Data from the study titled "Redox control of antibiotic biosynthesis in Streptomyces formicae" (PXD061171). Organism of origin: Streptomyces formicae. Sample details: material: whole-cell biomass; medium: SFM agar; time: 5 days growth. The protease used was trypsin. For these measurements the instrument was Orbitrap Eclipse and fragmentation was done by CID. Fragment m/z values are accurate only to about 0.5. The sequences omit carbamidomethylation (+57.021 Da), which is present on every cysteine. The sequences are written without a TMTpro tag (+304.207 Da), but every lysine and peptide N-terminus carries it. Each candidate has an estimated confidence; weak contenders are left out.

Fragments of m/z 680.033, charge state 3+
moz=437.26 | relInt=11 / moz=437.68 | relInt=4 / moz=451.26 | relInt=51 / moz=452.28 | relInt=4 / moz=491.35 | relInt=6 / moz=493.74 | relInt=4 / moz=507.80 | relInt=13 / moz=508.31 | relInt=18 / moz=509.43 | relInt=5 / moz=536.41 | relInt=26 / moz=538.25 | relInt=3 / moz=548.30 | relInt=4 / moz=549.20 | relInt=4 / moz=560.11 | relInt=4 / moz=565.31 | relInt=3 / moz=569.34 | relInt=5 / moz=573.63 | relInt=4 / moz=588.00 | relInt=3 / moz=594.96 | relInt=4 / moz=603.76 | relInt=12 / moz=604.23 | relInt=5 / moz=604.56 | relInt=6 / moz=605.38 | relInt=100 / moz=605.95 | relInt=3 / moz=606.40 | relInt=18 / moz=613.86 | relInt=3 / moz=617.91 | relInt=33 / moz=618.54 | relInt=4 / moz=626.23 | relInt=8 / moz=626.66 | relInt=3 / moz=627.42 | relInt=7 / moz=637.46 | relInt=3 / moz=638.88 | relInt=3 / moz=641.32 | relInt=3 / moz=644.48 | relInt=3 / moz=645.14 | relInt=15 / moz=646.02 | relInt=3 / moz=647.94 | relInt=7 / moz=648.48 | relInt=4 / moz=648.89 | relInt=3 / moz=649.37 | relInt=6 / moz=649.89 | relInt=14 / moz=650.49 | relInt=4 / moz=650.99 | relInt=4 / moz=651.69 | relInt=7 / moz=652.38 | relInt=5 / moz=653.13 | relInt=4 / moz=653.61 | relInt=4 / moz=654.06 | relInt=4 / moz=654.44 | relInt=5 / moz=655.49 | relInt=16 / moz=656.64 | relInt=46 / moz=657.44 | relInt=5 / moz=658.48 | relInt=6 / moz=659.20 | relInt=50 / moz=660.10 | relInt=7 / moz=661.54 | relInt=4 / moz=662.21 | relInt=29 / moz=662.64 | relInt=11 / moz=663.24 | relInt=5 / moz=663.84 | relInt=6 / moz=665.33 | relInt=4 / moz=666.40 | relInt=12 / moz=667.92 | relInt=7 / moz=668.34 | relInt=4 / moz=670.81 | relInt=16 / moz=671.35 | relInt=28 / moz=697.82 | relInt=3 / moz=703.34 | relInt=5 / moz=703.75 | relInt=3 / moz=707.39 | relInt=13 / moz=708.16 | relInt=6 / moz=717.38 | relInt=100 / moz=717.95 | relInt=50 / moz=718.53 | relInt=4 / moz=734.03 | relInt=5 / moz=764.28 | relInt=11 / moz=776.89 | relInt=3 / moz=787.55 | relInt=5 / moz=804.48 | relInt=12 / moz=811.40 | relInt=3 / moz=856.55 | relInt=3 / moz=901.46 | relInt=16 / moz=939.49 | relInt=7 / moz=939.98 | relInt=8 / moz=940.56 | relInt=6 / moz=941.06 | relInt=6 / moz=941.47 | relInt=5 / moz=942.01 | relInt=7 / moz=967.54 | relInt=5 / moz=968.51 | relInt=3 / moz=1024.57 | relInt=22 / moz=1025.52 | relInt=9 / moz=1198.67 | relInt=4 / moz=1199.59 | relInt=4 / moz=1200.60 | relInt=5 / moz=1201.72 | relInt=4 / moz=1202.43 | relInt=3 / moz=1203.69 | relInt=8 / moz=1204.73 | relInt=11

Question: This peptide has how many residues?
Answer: Its length is 14 residues.

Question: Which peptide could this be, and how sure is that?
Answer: ADTDGHIGYQAPGK
Certainty: very high

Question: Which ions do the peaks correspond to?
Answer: y1 at 451.26, y2 at 508.31, y3 at 605.38, y5 at 804.48, y6 at 967.54, y7 at 1024.57, y8^2 at 569.34, y10^2 at 666.40, b4 at 707.39, b5 at 764.28, b6 at 901.46, b7^2 at 507.80, b8^2 at 536.41, b9^2 at 617.91, b11^2 at 717.38, y1 isotope at 452.28, y2 isotope at 509.43, y6 isotope at 968.51, y7 isotope at 1025.52

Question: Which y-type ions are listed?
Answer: y1, y2, y3, y5, y6, y7, y8 and y10.

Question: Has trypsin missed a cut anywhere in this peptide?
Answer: None present.